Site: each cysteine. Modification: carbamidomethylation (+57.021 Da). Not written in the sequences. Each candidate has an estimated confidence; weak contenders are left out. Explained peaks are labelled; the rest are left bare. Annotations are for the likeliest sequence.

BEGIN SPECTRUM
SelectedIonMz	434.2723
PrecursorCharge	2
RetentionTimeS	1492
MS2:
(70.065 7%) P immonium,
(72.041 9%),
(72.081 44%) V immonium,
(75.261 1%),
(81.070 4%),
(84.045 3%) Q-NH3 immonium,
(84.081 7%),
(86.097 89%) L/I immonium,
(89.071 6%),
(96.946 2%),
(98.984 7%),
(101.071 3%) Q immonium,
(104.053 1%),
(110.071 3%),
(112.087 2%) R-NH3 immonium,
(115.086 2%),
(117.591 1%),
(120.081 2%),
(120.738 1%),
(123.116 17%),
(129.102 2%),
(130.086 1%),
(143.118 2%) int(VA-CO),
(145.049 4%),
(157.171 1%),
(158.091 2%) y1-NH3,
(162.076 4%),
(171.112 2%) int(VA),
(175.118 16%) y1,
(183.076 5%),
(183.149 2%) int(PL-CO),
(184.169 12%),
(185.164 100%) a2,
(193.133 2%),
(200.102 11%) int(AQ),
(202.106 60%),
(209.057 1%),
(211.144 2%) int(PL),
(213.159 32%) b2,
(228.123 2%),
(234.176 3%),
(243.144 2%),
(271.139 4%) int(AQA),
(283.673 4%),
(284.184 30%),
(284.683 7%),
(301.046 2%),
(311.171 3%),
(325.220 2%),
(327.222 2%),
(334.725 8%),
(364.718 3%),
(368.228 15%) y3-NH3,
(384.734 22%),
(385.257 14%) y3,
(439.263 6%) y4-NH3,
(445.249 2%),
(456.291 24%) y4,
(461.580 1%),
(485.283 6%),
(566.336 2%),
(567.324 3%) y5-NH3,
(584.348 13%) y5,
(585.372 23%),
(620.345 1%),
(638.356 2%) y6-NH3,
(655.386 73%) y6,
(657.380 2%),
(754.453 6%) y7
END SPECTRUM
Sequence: LVAQAPLR
Match confidence: 99%
Modifications: none
Formula: C39H70N12O10
Theoretical neutral mass: 866.5338 Da
Matched intensity: 63%
Protein: HTH cro/C1-type domain-containing protein (NITMOv2_3106, A0A0K2GEX3)
Protein positions: 41-48
Species: Nitrospira moscoviensis

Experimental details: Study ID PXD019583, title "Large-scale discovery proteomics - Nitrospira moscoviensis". Organism(s): Nitrospira moscoviensis. Deep discovery proteomics of the nitrite-oxidizing bacterium Nitrospira moscoviensis grown on nitrite in a membrane bioreactor, to confirm expression of a genome-scale metabolic model. A soluble/whole-cell protein digest was split into 8 high pH reversed-phase fractions, and a membrane protein fraction was digested with five protease schemes; each was injected in duplicate. The proteins underwent trypsin digestion. Acquisition instrument: Q Exactive.